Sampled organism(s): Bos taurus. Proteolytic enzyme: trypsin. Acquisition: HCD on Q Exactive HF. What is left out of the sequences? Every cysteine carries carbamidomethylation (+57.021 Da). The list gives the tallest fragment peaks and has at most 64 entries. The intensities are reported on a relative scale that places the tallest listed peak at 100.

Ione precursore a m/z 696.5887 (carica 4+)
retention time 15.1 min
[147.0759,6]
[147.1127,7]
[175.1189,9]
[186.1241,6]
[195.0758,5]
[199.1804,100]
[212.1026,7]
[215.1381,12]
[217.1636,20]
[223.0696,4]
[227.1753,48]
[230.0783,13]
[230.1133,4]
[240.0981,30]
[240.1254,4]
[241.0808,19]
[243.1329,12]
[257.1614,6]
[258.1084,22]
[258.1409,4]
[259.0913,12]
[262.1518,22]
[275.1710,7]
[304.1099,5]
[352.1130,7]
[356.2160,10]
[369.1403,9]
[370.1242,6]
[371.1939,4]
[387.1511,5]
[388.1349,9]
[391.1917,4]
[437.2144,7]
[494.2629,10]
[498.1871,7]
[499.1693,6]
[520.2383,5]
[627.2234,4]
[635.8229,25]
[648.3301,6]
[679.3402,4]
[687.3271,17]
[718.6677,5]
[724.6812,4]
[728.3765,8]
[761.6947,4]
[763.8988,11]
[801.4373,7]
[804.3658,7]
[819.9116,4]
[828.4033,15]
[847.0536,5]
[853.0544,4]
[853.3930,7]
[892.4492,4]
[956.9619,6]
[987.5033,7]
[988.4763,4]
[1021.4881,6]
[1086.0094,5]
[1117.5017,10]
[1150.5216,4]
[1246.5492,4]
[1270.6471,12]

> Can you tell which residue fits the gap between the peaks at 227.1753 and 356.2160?
Gap 129.0407: glutamate (E), residue mass 129.0426.

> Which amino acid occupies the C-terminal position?
Arginine, R.

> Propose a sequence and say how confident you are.
  ILEQEEEEEQAGKPGEPNKKEESR, confident, 99%

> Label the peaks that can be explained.
y1 +R 175.1189 | y2 +S 262.1518 | y3 +E 391.1917 | y4 +E 520.2383 | y5 +K 648.3301 | y8 +PNK 987.5033 | y8²⁺ 494.2629 | y11 +PGE 1270.6471 | y11²⁺ 635.8229 | y13²⁺ +GK 728.3765 | y14²⁺ +A 763.8988 | y16²⁺ +EQ 892.4492 | y17²⁺ +E 956.9619 | y18²⁺ +E 1021.4881 | y19²⁺ +E 1086.0094 | y20²⁺ +E 1150.5216 | y22³⁺ +EQ 853.0544 | b2 +IL 227.1753 | b3 +E 356.2160 | b7-H2O 853.3930 | a2 199.1804 | int GK 186.1241 | int PN 212.1026 | int LE-CO 215.1381 | int EQ-CO 230.1133 | int EQ-H2O 240.0981 | int EE-H2O 241.0808 | int LE 243.1329 | int AGK 257.1614 | int EQ 258.1084 | int EE 259.0913 | int EQE-H2O 369.1403 | int EEE-H2O 370.1242 | int LEQ 371.1939 | int EQE 387.1511 | int EEE 388.1349

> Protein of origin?
Serrate RNA effector molecule homolog (SRRT, A4IFB1), residues 267 to 290.

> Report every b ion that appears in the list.
b2 and b3.

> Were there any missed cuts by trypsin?
2 missed: after K19 and K20.

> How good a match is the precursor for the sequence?
The calculated m/z is 696.5887, so the error is 0.0 ppm.